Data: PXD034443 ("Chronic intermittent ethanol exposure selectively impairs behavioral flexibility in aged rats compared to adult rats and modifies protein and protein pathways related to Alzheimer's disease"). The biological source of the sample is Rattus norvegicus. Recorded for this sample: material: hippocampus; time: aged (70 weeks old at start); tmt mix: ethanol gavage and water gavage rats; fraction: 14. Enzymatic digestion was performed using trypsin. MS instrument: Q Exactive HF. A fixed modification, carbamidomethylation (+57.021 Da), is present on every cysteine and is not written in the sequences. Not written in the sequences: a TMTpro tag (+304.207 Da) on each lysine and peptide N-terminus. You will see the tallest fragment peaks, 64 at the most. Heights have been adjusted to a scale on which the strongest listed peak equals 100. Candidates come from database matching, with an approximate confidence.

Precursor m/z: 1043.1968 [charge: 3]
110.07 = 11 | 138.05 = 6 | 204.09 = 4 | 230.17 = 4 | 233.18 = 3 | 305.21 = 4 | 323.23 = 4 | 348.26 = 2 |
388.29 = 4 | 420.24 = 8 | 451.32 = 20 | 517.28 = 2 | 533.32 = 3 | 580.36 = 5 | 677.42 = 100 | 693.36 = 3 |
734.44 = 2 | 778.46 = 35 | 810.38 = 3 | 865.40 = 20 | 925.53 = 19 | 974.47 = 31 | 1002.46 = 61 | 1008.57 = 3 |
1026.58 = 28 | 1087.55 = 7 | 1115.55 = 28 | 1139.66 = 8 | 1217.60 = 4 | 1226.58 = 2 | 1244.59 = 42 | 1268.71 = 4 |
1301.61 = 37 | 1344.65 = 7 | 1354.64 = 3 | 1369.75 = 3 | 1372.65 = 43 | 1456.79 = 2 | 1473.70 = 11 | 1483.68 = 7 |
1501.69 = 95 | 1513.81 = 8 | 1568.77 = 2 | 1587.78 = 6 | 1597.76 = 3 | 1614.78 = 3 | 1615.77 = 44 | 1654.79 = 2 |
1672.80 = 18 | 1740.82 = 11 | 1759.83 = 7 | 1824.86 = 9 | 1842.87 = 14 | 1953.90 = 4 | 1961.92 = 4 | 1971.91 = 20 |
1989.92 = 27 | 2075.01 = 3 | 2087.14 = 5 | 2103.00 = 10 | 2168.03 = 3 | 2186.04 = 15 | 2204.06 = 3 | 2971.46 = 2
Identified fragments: 451.32 -> y1 | 580.36 -> y2 | 677.42 -> y3 | 778.46 -> y4 | 925.53 -> y5 | 1026.58 -> y6 | 1139.66 -> y7 | 1268.71 -> y8 | 1369.75 -> y9 | 1456.79 -> y10 | 1513.81 -> y11 | 420.24 -> b1 | 533.32 -> b2 | 693.36 -> b3 | 865.40 -> b5 | 1002.46 -> b6 | 1115.55 -> b7 | 1244.59 -> b8 | 1301.61 -> b9 | 1372.65 -> b10 | 1501.69 -> b11 | 1614.78 -> b12 | 1008.57 -> y6-18 | 1226.58 -> b8-18 | 1354.64 -> b10-18 | 1483.68 -> b11-18 | 1740.82 -> b14-18 | 974.47 -> a6 | 1087.55 -> a7 | 1344.65 -> a10 | 1473.70 -> a11 | 110.07 -> immonium H | 305.21 -> tag ion
Plausible peptides: {"DLCDGHLEGAEIGSTEITFTPEK": 0.99}
Formula: C123[13C]14H217N29[15N]4O47S | Calculated mass: 3126.5676 Da | Bond coverage: 21 of 22